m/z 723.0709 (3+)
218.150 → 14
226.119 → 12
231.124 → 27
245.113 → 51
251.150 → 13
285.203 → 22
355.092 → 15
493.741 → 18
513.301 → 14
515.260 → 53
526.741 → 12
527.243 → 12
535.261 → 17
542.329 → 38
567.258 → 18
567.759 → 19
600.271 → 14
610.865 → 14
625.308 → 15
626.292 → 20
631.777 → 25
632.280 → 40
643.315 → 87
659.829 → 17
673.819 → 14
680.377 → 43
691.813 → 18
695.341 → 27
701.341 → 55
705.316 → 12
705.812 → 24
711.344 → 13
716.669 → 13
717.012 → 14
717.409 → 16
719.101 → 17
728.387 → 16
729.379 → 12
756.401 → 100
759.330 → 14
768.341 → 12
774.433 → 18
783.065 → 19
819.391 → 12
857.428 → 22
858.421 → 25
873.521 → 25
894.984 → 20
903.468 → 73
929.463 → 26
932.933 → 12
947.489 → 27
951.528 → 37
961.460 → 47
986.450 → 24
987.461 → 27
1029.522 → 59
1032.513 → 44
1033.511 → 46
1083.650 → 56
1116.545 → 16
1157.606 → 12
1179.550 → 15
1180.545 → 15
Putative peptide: KHLEINPDHPIVETLRQK
Reliability: probable
Modifications: none
Chemical formula: C96H159N29O28
Theoretical neutral mass: 2166.1909 Da
Intensity explained: 17%
Taxon: Mus musculus
Precursor neutral mass: 2166.191 Da
What each peak is:
218.150 → 14 n/a
226.119 → 12 n/a
231.124 → 27 n/a
245.113 → 51 n/a
251.150 → 13 n/a
285.203 → 22 n/a
355.092 → 15 n/a
493.741 → 18 n/a
513.301 → 14 n/a
515.260 → 53 n/a
526.741 → 12 n/a
527.243 → 12 n/a
535.261 → 17 n/a
542.329 → 38 y9++
567.258 → 18 n/a
567.759 → 19 n/a
600.271 → 14 n/a
610.865 → 14 y10++
625.308 → 15 n/a
626.292 → 20 n/a
631.777 → 25 n/a
632.280 → 40 n/a
643.315 → 87 n/a
659.829 → 17 n/a
673.819 → 14 n/a
680.377 → 43 y17+++
691.813 → 18 n/a
695.341 → 27 n/a
701.341 → 55 n/a
705.316 → 12 n/a
705.812 → 24 n/a
711.344 → 13 n/a
716.669 → 13 n/a
717.012 → 14 n/a
717.409 → 16 parent-NH3+++
719.101 → 17 n/a
728.387 → 16 n/a
729.379 → 12 n/a
756.401 → 100 n/a
759.330 → 14 n/a
768.341 → 12 n/a
774.433 → 18 y6
783.065 → 19 n/a
819.391 → 12 n/a
857.428 → 22 n/a
858.421 → 25 n/a
873.521 → 25 y7
894.984 → 20 y15++
903.468 → 73 n/a
929.463 → 26 n/a
932.933 → 12 n/a
947.489 → 27 b8
951.528 → 37 y16++
961.460 → 47 n/a
986.450 → 24 n/a
987.461 → 27 n/a
1029.522 → 59 n/a
1032.513 → 44 n/a
1033.511 → 46 n/a
1083.650 → 56 y9
1116.545 → 16 n/a
1157.606 → 12 n/a
1179.550 → 15 n/a
1180.545 → 15 n/a
Apparently also in the isolation window: RKPMSQEEM(ox)EFIQRGGPE [z=3] - y2 245.11, b2 285.20, y5 515.26, y6 643.32, b6 728.39, y7 756.40, b7 857.43, y8 903.47, y9 1032.51, y10 1179.55

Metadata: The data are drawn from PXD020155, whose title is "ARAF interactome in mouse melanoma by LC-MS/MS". The origin of the sample is Mus musculus. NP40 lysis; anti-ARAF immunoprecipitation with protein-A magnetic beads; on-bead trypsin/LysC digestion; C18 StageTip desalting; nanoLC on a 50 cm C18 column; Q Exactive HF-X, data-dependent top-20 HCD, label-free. Sample conditions: strain: NRAS-mutated mouse melanoma cells; material: cultured melanoma cells; medium: HAM F-12 with 10% fetal bovine serum; extract: anti-ARAF immunoprecipitation, on-bead tryptic digest. Digest: trypsin. Run on Q Exactive HF-X, fragmented with HCD.